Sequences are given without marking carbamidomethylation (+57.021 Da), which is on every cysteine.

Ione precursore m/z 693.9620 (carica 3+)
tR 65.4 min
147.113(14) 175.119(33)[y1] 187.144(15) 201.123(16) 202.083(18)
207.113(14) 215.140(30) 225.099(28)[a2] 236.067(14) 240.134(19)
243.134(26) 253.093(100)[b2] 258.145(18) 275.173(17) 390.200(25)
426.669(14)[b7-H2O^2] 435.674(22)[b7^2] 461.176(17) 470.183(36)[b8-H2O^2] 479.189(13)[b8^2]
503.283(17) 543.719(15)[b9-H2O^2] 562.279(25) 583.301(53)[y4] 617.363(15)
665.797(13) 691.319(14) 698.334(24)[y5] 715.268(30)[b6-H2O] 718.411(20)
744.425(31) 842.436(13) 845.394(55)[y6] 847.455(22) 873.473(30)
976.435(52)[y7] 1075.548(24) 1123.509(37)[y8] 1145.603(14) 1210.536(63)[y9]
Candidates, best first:
  DHTESYHSFMFDNFFR 99%
Mods: none
Molecular formula: C95H122N24O28S
Explained intensity: 55%
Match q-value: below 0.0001
Precursor neutral mass: 2078.864 Da

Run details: Protein cleavage by trypsin. These are HCD spectra.